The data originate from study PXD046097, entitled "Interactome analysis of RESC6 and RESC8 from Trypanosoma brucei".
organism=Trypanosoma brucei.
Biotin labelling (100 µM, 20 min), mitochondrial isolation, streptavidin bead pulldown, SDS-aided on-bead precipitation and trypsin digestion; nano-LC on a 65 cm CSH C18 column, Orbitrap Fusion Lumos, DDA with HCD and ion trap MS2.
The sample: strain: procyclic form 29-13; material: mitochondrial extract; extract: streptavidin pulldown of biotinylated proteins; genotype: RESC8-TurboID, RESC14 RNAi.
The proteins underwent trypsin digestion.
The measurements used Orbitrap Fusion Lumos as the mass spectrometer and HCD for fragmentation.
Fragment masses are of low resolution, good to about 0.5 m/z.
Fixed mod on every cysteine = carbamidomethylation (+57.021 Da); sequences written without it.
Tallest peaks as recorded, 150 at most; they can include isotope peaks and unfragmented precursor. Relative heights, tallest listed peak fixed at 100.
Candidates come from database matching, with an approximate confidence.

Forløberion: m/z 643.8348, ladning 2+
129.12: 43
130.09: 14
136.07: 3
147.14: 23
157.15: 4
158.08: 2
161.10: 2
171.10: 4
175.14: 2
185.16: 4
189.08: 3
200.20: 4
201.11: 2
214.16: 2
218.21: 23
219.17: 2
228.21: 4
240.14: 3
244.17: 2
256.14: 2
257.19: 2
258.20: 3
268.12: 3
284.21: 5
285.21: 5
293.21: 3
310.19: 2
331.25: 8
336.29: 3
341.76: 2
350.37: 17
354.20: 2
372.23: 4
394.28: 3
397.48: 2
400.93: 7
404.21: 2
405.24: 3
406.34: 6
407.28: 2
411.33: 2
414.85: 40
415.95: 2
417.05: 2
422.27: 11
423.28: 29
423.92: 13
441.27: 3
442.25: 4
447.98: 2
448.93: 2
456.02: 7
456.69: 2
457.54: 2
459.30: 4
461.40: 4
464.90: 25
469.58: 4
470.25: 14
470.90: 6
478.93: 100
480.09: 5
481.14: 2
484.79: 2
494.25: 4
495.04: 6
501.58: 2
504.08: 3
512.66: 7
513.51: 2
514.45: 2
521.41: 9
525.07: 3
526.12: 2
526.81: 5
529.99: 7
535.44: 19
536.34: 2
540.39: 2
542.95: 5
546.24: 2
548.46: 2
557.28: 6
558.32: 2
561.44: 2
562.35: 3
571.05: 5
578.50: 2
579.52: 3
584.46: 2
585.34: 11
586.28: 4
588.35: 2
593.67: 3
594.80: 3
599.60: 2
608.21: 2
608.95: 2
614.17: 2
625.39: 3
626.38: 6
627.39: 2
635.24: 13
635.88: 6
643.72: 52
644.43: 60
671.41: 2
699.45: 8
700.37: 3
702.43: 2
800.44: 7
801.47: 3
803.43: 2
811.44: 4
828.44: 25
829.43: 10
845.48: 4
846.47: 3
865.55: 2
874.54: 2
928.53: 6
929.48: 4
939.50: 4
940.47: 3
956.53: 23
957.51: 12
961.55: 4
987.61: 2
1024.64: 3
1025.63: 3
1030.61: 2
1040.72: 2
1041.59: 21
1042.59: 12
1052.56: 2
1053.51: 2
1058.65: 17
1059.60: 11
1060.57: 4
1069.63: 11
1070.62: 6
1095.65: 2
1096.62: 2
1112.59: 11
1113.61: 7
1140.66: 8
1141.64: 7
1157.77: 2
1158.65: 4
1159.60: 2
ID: RQHYNEQLAK
Estimated probability: 0.99
Modified residues: none
Chemical formula: C55H87N19O17
Calculated monoisotopic mass: 1285.6527 Da
Source protein: Prokaryotic-type class I peptide chain release factors domain-containing protein (Tb10.70.7440, Q38CG3)
Location: 548-557
Measured neutral mass: 1285.655 Da
Peak annotations:
a1+: 129.12
imm. Y: 136.07
y1+: 147.14
y2-H2O+: 200.20
y2+: 218.21
b2-NH3+: 268.12
b2+: 285.21
y3+: 331.25
b5++: 350.37
a3+: 394.28
b3-NH3+: 405.24
b6++: 414.85
b3+: 422.27
y4+: 459.30
b7++: 478.93
b8++: 535.44
b4+: 585.34
b4+ isotope: 586.28
b5+: 699.45
b5+ isotope: 700.37
y6+: 702.43
b6-NH3+: 811.44
b6+: 828.44
b6+ isotope: 829.43
y7+: 865.55
b7-NH3+: 939.50
b7+: 956.53
b7+ isotope: 957.51
a8+: 1041.59
b8-NH3+: 1052.56
b8-NH3+ isotope: 1053.51
b8+: 1069.63
b8+ isotope: 1070.62
y9-H2O+ or a9+: 1112.59
b9+: 1140.66
b9+ isotope: 1141.64